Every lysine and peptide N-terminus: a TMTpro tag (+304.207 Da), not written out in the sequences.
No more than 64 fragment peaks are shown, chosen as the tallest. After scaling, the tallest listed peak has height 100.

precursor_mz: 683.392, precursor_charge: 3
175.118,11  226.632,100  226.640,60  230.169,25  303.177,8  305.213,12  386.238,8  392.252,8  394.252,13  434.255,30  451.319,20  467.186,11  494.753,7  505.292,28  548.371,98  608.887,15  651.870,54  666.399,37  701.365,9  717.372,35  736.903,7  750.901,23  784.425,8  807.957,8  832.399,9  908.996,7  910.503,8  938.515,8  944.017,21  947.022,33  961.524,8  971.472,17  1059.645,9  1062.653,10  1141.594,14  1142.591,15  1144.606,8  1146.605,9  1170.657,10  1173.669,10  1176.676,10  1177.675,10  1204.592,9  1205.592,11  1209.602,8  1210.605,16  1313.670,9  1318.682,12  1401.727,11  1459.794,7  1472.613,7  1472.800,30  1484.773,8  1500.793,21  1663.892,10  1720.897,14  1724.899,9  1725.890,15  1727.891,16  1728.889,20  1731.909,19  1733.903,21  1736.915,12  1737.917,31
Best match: EAPDDRLQTAVPK (near certain)
Modifications: only the fixed ones; Formula: C77[13C]14H152N20[15N]4O28; Matched intensity: 36%; From protein: Caldesmon 1 (Cald1, E9QA15); Location: 399-411; Neutral mass: 2047.154 Da; Residues whose order the peaks leave open: P3-D4, L7-A10
Assignments:
| m/z | ion |
|---|---|
| 451.319 | y1 |
| 548.371 | y2 |
| 608.887 | y8^2+ |
| 666.399 | y9^2+ |
| 807.957 | y12^2+ |
| 434.255 | b1 |
| 505.292 | b2 |
| 717.372 | b4 |
| 832.399 | b5 |
| 494.753 | b6^2+ |
| 1401.727 | b10 |
| 701.365 | b10^2+ |
| 1500.793 | b11 |
| 750.901 | b11^2+ |
| 971.472 | b6-NH3 |
| 1313.670 | b9-NH3 |
| 1472.800 | a11 |
| 305.213 | cleaved tag |

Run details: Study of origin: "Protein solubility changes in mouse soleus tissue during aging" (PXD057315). Source species: Mus musculus. Sample details: run type: fraction series; material: soleus muscle; fraction: 54. Proteolysis was carried out with trypsin. Spectra were acquired by HCD fragmentation; the instrument was Orbitrap Exploris 480.